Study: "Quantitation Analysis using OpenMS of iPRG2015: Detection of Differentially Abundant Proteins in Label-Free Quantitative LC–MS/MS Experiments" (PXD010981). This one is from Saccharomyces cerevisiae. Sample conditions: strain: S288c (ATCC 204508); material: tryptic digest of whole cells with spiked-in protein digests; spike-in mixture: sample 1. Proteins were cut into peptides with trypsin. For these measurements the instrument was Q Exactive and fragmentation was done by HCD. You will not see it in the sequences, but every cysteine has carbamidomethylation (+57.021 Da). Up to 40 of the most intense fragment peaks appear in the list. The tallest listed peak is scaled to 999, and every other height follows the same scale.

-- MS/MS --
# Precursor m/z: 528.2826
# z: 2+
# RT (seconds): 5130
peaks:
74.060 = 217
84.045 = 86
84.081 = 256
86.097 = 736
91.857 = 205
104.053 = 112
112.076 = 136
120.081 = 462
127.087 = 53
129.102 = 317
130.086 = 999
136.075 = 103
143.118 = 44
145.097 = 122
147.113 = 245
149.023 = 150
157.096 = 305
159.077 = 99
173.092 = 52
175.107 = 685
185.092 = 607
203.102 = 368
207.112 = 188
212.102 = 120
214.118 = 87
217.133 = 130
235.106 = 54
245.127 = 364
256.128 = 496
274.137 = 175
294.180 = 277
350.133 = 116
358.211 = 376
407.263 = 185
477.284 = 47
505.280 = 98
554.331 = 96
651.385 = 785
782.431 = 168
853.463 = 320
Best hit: TTAMPFLFK, high, 99%
Modified residues: none; Elemental formula: C51H78N10O12S; Theoretical neutral mass: 1054.5521 Da; Error: -1.4 ppm; Explained intensity: 83%; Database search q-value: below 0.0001; Source protein: Phosphate system positive regulatory protein PHO81 (PHO81, P17442); Order not fixed by the main ion series: none
Marked peaks: y1-NH3 (130.086); y5 (651.385); Imm-L/I (86.097); a2 (175.107); b2-H2O (185.092); b3-H2O (256.128); Imm-F (120.081); internal PFL (358.211); b2 (203.102); internal PF (245.127); y7 (853.463); y1-H2O (129.102); y2 (294.180); Imm-K-NH3 (84.081); y1 (147.113); a1 (74.060); y3 (407.263); b3 (274.137); y6 (782.431); internal PF-CO (217.133); internal TA-CO (145.097); Imm-M (104.053); internal PFLF (505.280); y4 (554.331); internal TA (173.092)